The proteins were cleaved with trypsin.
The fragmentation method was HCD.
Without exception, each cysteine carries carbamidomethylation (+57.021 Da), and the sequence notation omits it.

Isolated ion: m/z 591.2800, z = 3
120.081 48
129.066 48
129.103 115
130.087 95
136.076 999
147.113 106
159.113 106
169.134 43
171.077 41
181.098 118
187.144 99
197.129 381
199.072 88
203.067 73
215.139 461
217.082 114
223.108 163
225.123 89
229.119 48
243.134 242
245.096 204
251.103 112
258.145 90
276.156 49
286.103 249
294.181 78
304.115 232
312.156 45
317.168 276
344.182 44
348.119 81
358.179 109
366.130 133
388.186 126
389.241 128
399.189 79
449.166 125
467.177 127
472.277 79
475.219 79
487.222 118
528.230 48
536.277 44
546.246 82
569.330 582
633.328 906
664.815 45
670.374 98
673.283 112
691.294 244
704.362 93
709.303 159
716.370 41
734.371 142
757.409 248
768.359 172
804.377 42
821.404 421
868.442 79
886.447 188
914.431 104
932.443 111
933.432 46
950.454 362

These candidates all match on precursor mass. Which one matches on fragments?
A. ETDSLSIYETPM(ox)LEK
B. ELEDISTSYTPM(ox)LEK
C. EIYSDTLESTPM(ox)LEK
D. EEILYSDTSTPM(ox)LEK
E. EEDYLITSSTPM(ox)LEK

Candidate C.

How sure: 99%
Annotated peaks: 147.113 -> y1; 276.156 -> y2; 389.241 -> y3; 536.277 -> y4; 633.328 -> y5; 317.168 -> y5^2; 734.371 -> y6; 821.404 -> y7; 950.454 -> y8; 243.134 -> b2; 709.303 -> b6; 129.103 -> y1-H2O; 130.087 -> y1-NH3; 258.145 -> y2-H2O; 472.277 -> y4-CH4SO; 569.330 -> y5-CH4SO; 670.374 -> y6-CH4SO; 716.370 -> y6-H2O; 757.409 -> y7-CH4SO; 886.447 -> y8-CH4SO; 932.443 -> y8-H2O; 225.123 -> b2-H2O; 388.186 -> b3-H2O; 475.219 -> b4-H2O; 691.294 -> b6-H2O; 804.377 -> b7-H2O; 933.432 -> b8-H2O; 215.139 -> a2; 199.072 -> internal DT-H2O; 203.067 -> internal SD; 217.082 -> internal DT; 223.108 -> internal YS-CO; 245.096 -> internal PM(ox); 251.103 -> internal YS; 286.103 -> internal SDT-H2O; 304.115 -> internal SDT; 344.182 -> internal TLE; 348.119 -> internal YSD-H2O; 358.179 -> internal PM(ox)L; 366.130 -> internal YSD; 467.177 -> internal YSDT; 487.222 -> internal PM(ox)LE; 136.076 -> immonium Y